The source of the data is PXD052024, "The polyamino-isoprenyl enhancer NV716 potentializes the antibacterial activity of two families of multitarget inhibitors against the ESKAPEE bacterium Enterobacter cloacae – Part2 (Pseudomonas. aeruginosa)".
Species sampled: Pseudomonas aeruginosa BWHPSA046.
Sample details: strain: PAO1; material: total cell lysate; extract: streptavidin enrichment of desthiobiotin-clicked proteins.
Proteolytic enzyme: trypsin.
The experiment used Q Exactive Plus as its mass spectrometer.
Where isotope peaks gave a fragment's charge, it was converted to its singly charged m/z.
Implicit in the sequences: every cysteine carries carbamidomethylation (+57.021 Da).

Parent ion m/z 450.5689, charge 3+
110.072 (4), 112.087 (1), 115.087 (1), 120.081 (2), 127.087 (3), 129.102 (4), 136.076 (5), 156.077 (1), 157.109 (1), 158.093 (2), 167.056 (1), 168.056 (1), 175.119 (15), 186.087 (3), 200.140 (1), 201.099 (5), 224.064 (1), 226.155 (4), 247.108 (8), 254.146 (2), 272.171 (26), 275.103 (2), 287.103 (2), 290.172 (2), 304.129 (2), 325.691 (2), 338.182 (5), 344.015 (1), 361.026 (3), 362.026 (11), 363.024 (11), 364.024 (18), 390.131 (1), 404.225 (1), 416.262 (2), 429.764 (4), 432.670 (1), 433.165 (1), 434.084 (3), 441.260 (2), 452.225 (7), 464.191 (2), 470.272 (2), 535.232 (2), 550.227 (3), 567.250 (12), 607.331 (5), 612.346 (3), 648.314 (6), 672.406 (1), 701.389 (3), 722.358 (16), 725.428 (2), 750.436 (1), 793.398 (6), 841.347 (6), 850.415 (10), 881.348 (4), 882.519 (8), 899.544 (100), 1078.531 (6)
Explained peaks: 175.119 (y1), 272.171 (y2), 470.272 (b4), 607.331 (b5), 722.358 (b6), 793.398 (b7), 850.415 (b8), 1078.531 (b10), 157.109 (y1-H2O), 158.093 (y1-NH3), 110.072 (imm. H), 112.087 (imm. R-NH3)
Proposed sequence: ARIEHDAGLDPR
Certainty: 99%
Alternatives: none
Molecular formula: C56H92N20O19
Calculated mass: 1348.6848 Da
Mass error: +0.1 ppm
Matched intensity: 26%
Cleavages seen: 7 of 11
Neutral mass: 1348.685 Da